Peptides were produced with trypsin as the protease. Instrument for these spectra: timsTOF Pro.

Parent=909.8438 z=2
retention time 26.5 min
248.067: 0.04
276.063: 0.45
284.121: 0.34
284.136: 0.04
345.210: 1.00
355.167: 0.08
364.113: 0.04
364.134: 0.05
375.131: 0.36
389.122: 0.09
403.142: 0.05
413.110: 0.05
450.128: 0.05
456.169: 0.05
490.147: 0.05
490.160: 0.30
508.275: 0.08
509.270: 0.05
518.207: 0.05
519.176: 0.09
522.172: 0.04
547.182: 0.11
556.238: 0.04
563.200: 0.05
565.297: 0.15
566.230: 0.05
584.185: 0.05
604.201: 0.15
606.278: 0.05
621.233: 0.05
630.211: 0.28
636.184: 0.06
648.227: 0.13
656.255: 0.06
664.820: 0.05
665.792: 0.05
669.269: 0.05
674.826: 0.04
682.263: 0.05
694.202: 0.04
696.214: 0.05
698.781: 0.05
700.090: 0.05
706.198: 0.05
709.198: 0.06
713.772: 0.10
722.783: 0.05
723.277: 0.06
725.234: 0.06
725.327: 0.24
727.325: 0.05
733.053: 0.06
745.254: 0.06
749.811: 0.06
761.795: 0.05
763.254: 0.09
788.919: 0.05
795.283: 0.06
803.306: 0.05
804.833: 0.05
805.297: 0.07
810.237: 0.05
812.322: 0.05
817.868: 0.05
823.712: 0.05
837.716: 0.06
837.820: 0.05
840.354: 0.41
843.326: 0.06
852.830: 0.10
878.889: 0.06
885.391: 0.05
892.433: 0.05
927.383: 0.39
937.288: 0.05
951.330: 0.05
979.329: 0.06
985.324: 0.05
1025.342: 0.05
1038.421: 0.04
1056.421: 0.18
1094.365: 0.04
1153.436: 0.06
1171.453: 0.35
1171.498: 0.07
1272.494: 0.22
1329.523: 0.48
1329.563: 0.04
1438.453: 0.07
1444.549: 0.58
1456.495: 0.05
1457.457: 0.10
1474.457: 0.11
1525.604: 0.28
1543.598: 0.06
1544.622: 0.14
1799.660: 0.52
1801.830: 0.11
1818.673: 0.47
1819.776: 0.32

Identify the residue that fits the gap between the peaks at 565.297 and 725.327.
They sit 160.030 apart, and that matches cysteine (C) with carbamidomethylation (residue mass 160.031).

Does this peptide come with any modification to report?
Yes, the peptide is modified: carbamidomethylation on C2 and carbamidomethylation on C11.

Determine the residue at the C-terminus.
Lysine (K)

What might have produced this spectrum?
DC[Carbamidomethyl]VDGTDESDC[Carbamidomethyl]GYPTK (confident, 99%)

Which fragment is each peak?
{"248.07": "a2", "276.06": "b2", "345.21": "y3", "375.13": "b3", "403.14": "internal-GTDE", "490.16": "b4", "508.28": "y4", "547.18": "b5", "565.30": "y5", "630.21": "b6-H2O", "648.23": "b6", "656.26": "y12-H2O++", "713.77": "y13-H2O++", "722.78": "y13++", "725.33": "y6", "745.25": "b7-H2O", "763.25": "b7", "840.35": "y7", "843.33": "y15-H2O++", "927.38": "y8", "951.33": "a9", "979.33": "b9", "1038.42": "y9-H2O", "1056.42": "y9", "1094.37": "b10", "1153.44": "y10-H2O", "1171.45": "y10", "1272.49": "y11", "1329.52": "y12", "1444.55": "y13", "1474.46": "b13", "1525.60": "y14-H2O", "1543.60": "y14", "1818.67": "p"}

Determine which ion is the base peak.
For m/z 345.210, the assignment is y3: the last 3 residues (PTK), charge 1+.

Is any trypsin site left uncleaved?
Zero.

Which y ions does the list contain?
y3, y4, y5, y6, y7, y8, y9, y10, y11, y12, y13 and y14.

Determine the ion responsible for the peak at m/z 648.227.
The ion b6 gives the peak at m/z 648.227; it corresponds to the first 6 residues (DCVDGT), charge 1+.